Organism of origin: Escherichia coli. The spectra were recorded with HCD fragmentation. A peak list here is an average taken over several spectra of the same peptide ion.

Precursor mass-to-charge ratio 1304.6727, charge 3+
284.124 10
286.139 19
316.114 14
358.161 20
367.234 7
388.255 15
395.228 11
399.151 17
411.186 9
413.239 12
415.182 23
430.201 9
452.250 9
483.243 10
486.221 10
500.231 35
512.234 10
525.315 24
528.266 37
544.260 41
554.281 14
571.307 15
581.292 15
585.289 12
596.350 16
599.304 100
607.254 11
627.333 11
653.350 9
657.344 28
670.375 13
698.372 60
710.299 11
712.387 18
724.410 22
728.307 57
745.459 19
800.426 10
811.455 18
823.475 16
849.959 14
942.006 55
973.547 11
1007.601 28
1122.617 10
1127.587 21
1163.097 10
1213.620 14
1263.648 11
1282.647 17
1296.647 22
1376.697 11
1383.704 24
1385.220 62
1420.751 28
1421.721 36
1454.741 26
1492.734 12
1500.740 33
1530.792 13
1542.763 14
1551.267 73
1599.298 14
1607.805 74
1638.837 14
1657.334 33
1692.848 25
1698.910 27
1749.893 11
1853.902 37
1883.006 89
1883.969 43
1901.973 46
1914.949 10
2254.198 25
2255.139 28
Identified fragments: y4 388.255, y5 525.315, y6 596.350, y7 724.410, y8 823.475, y10 1007.601, y11 1122.617, y12 1282.647, y13 1383.704, y14 1454.741, y16 1638.837, y18 1914.949, y21 2254.198, y21(2+) 1127.587, y22(2+) 1163.097, y23(2+) 1213.620, y26(2+) 1385.220, y27(2+) 1420.751, y28(2+) 1500.740, y29(2+) 1551.267, y30(2+) 1607.805, y31(2+) 1657.334, y32(2+) 1692.848, b3 286.139, b4 415.182, b5 528.266, b6 599.304, b7 698.372, b8 811.455, y17-H2O 1749.893, y26-NH3(2+) 1376.697, y29-NH3(2+) 1542.763, y30-NH3(2+) 1599.298, b6-H2O 581.292, a6 571.307, a7 670.375, internal ADE 316.114, internal DEL 358.161, internal ELAV 413.239
Rank 1: VADELAVITC[Carbamidomethyl]APFVTAPNKFEALATC[Carbamidomethyl]DALVQAHGALK (almost certain)
Mods: carbamidomethylation on C10 and carbamidomethylation on C26
Molecular formula: C174H279N45O53S2
Protein match: Fumarate hydratase class II (fumC, P05042)
Organism: Escherichia coli
Residues whose order the peaks leave open: V1-D3, P12-V14, P17-K19, F20-E21, A22-L23, A28-L29, G34-K37